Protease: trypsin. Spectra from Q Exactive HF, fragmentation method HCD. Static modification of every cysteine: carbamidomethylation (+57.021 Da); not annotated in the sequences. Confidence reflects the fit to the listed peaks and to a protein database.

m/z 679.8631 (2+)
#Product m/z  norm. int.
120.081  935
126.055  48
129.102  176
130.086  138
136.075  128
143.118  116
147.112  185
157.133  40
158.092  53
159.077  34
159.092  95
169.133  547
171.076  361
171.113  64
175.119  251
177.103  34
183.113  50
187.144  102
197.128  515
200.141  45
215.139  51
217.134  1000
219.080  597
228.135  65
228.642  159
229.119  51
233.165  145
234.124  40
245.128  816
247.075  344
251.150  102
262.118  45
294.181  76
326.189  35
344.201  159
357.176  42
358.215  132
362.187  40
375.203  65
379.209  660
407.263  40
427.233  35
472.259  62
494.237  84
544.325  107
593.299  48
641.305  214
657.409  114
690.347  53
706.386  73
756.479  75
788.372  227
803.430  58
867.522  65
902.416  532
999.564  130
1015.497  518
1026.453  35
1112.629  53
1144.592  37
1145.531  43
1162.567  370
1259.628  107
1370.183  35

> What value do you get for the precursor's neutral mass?
1357.712 Da. Working: subtract the proton mass 1.00728 from the m/z, then multiply by 2.

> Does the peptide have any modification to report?
None to report.

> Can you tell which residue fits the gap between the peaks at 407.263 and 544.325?
They sit 137.062 apart, and that matches histidine (H) (residue mass 137.059).

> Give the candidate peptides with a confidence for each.
DMLDQVLHLFK
Estimated confidence: 99%

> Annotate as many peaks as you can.
120.08,immonium F
219.08,a2
247.08,b2
147.11,y1
129.10,y1-H2O
130.09,y1-NH3
999.56,y8
657.41,y5
544.33,y4
294.18,y2
756.48,y6
357.18,internal LDQ
407.26,y3

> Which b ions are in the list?
b2.

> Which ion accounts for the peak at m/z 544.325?
Peak m/z 544.325 -> y4: the last 4 residues (HLFK), charge 1+.